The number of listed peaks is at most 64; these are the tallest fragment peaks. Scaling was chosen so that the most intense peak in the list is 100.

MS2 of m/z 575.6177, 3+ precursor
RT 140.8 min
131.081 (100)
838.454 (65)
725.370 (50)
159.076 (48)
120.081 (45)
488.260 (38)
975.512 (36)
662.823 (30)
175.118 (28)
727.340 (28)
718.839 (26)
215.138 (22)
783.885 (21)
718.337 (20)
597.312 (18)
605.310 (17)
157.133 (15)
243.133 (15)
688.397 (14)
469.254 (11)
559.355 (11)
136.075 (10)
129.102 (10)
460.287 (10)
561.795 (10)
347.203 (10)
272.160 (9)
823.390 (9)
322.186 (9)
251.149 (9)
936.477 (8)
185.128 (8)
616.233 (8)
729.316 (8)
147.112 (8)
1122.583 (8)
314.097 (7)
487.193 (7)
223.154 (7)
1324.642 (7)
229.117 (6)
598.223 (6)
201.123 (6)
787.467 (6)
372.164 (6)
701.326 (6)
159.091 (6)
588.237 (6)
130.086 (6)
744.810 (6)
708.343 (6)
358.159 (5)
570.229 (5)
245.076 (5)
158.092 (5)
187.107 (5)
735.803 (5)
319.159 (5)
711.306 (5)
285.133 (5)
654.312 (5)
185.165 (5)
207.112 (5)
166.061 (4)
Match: SALEDSFHLQQFFR
Match confidence: firm
Other possibilities: -
Molecular formula: C79H113N21O23; Error: -0.3 ppm; Bonds covered: 12 of 13; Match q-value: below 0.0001; Source protein: Spectrin alpha chain, non-erythrocytic 1 (SPTAN1, A0A671Y1K4); Order taken from the database: S1-A2
Fragment annotation: 120.081 (imm(F)), 131.081 (a2), 157.133 (internal AL-CO), 158.092 (y1-NH3), 159.076 (b2), 175.118 (y1), 185.128 (internal AL), 215.138 (internal LE-CO), 223.154 (internal HL-CO), 243.133 (internal LE), 245.076 (internal ED), 251.149 (internal HL), 272.160 (b3), 285.133 (internal FH), 322.186 (y2), 358.159 (internal LED), 372.164 (internal SFH), 469.254 (y3), 487.193 (internal DSFH), 488.260 (y7^2), 561.795 (y8^2), 597.312 (y4), 605.310 (y9^2), 654.312 (y10-NH3^2), 662.823 (y10^2), 708.343 (y5-NH3), 718.337 (y11-H2O^2), 718.839 (y11-H2O^2+i), 725.370 (y5), 727.340 (y11^2), 783.885 (y12^2), 838.454 (y6), 975.512 (y7), 1122.583 (y8), 1324.642 (y10)
Likely also present: GLGTHEDILVEVLATR (3+, m/z 574.98): 347.203 (y3), 460.287 (y4), 559.355 (y5), 688.397 (y6), 787.467 (y7), 823.390 (b8), 936.477 (b9)

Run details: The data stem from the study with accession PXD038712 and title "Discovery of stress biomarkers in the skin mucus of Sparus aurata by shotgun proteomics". Sample organism: Sparus aurata. Conditions of this sample: material: skin mucus; treatment: repeated net-handling. Proteins were subjected to digestion with trypsin. What were the spectra measured on? Q Exactive.